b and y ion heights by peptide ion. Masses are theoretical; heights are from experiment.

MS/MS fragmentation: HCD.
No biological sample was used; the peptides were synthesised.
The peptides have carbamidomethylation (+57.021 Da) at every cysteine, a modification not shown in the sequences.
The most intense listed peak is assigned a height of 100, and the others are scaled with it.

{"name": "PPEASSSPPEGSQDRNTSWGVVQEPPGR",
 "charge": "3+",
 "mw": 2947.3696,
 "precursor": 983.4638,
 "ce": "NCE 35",
 "mass": [175.119, 195.113, 232.140, 324.155, 329.193, 395.193, 426.246, 482.225, 555.289, 569.257, 656.289, 683.347, 753.341, 782.416, 791.908, 849.421, 850.394, 881.484, 913.451, 938.505, 956.967, 979.437, 985.477, 1034.454, 1049.999, 1083.988, 1098.525, 1124.585, 1147.051, 1190.568, 1211.617, 1234.083, 1277.599, 1312.664, 1313.118, 1377.639, 1426.166, 1582.808],
 "I": [10, 11, 2, 20, 6, 9, 100, 6, 4, 2, 5, 5, 1, 6, 17, 1, 1, 2, 1, 8, 1, 1, 14, 1, 2, 1, 10, 4, 26, 7, 4, 6, 8, 3, 9, 5, 5, 1],
 "ann": ["y1", "b2", "y2", "b3", "y3", "b4", "y4", "b5", "y5", "b6", "b7", "y6", "b8", "y7", "y14²⁺", "y15²⁺", "b9", "y8", "y16²⁺", "y9", "y17²⁺", "b10", "y18²⁺", "b20²⁺", "y19²⁺", "b21²⁺", "y20²⁺", "y10", "y21²⁺", "y22²⁺", "y11", "y23²⁺", "y24²⁺", "y12", "y25²⁺", "y26²⁺", "y27²⁺", "y14"]}

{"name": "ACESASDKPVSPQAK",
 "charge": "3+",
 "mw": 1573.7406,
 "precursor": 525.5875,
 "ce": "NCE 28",
 "mass": [147.113, 218.150, 222.134, 232.075, 361.118, 363.711, 427.758, 443.261, 448.150, 473.700, 485.272, 519.187, 528.788, 530.293, 564.306, 607.822, 629.362, 672.344, 721.246, 726.414, 752.359, 849.341, 854.509, 969.536, 1056.568],
 "I": [2, 1, 1, 26, 5, 11, 3, 4, 1, 1, 1, 1, 8, 5, 9, 38, 2, 100, 1, 13, 15, 1, 1, 1, 1],
 "ann": ["y1", "y2", "y4²⁺", "b2", "b3", "y7²⁺", "y8²⁺", "y4", "b4", "b9²⁺", "y9²⁺", "b5", "y10²⁺", "y5", "y11²⁺", "y12²⁺", "y6", "y13²⁺", "b7", "y7", "y14²⁺", "b8", "y8", "y9", "y10"]}

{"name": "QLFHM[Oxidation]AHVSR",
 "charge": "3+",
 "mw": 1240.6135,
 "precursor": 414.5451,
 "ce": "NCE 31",
 "mass": [175.119, 242.150, 249.643, 262.151, 358.679, 361.219, 427.208, 498.278, 500.743, 557.285, 569.315, 716.351],
 "I": [37, 3, 48, 53, 27, 100, 61, 57, 35, 3, 64, 31],
 "ann": ["y1", "b2", "y4²⁺", "y2", "y6²⁺", "y3", "y7²⁺", "y4", "y8²⁺", "y9²⁺", "y5", "y6"]}

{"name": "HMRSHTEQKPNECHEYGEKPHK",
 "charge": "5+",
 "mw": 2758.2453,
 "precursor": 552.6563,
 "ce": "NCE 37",
 "mass": [147.113, 269.107, 284.172, 325.153, 375.677, 381.224, 411.537, 429.727, 440.198, 504.227, 509.319, 512.240, 542.244, 545.909, 568.275, 591.595, 634.609, 638.362, 649.299, 695.383, 707.314, 738.344, 764.336, 812.862, 818.359, 858.447, 879.389, 987.489, 1007.448, 1135.542],
 "I": [31, 11, 35, 28, 16, 100, 6, 9, 57, 53, 15, 14, 14, 13, 40, 72, 31, 9, 32, 51, 12, 15, 11, 12, 27, 50, 25, 8, 14, 8],
 "ann": ["y1", "b2", "y2", "b5²⁺", "b6²⁺", "y3", "b10³⁺", "y7²⁺", "b7²⁺", "b8²⁺", "y4", "b4", "y13³⁺", "b13³⁺", "b9²⁺", "b14³⁺", "b15³⁺", "y5", "b5", "y6", "y11²⁺", "b12²⁺", "y12²⁺", "y13²⁺", "b13²⁺", "y7", "b7", "y8", "b8", "b9"]}

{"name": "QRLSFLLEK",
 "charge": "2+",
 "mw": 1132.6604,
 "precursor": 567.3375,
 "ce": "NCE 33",
 "mass": [147.113, 276.155, 285.167, 316.679, 373.221, 389.239, 398.251, 429.763, 485.283, 502.324, 503.308, 632.352, 649.392, 736.424, 745.436, 849.508, 858.520, 987.562],
 "I": [46, 30, 5, 3, 6, 15, 2, 1, 7, 4, 1, 50, 3, 3, 100, 5, 66, 46],
 "ann": ["y1", "y2", "b2", "b5²⁺", "b6²⁺", "y3", "b3", "b7²⁺", "b4", "y4", "y8²⁺", "b5", "y5", "y6", "b6", "y7", "b7", "b8"]}

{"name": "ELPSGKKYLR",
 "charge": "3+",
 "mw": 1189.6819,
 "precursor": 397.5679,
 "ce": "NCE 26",
 "mass": [175.119, 226.137, 243.134, 288.203, 290.184, 354.232, 382.742, 426.259, 451.266, 474.785, 531.327, 579.361, 707.456, 764.478, 851.510],
 "I": [2, 1, 4, 2, 1, 1, 7, 26, 4, 100, 1, 3, 1, 2, 2],
 "ann": ["y1", "y3²⁺", "b2", "y2", "y4²⁺", "y5²⁺", "y6²⁺", "y7²⁺", "y3", "y8²⁺", "y9²⁺", "y4", "y5", "y6", "y7"]}

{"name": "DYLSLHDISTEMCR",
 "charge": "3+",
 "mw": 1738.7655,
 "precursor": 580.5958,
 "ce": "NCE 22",
 "mass": [175.119, 233.599, 279.098, 298.120, 335.150, 348.644, 365.182, 392.182, 422.695, 466.190, 479.237, 522.753, 573.277, 574.745, 595.233, 631.287, 637.799, 674.803, 696.280, 729.357, 731.345, 783.312, 812.877, 844.384, 896.396, 957.468, 1011.423, 1044.500, 1145.547, 1148.482, 1274.590],
 "I": [1, 1, 26, 1, 3, 6, 1, 6, 1, 11, 2, 3, 1, 8, 11, 6, 1, 48, 11, 1, 100, 14, 1, 4, 1, 5, 2, 3, 1, 1, 1],
 "ann": ["y1", "y3²⁺", "b2", "y4²⁺", "y2", "y5²⁺", "b6²⁺", "b3", "b7²⁺", "y3", "b8²⁺", "b9²⁺", "b10²⁺", "y9²⁺", "y4", "y10²⁺", "b11²⁺", "y11²⁺", "y5", "b6", "y12²⁺", "y6", "y13²⁺", "b7", "y7", "b8", "y8", "b9", "b10", "y9", "b11"]}